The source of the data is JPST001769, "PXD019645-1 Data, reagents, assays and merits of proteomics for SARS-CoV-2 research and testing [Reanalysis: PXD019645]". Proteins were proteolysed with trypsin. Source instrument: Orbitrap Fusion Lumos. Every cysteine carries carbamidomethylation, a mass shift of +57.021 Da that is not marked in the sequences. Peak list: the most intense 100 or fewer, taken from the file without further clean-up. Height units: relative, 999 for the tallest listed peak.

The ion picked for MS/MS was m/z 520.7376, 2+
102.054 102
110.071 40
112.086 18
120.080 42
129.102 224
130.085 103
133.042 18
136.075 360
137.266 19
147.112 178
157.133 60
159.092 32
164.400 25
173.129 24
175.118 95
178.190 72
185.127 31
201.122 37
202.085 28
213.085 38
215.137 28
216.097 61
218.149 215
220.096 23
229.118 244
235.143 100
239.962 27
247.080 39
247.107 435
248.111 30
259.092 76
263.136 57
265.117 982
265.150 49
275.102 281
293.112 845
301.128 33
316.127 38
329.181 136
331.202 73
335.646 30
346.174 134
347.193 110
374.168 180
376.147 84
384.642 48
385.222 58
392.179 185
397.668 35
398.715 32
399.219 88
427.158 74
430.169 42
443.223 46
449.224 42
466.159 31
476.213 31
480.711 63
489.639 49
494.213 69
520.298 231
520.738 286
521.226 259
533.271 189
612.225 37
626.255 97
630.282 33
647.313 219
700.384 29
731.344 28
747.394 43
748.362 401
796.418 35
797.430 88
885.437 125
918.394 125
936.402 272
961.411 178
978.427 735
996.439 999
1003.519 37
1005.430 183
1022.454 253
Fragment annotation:
ion	m/z
a1	102.05
y1-H2O	129.10
y1-NH3	130.09
Y immonium	136.08
y1	147.11
W immonium	159.09
y2-NH3	201.12
internal TN	216.10
y2	218.15
a2	265.12
b2-H2O	275.10
b2	293.11
internal NW	301.13
internal WE	316.13
y3-H2O	329.18
y3	347.19
b3-H2O	376.15
internal NWE	430.17
p(2+)	520.74
y4	533.27
y5-NH3	630.28
y5	647.31
y6	748.36
Possible sequences:
* EYTNWEAK - 0.99
Mods: none | Calculated monoisotopic mass: 1039.4611 Da | Mass error: -0.4 ppm | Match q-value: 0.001 | Precursor neutral mass: 1039.461 Da | Order taken from the database: E1-Y2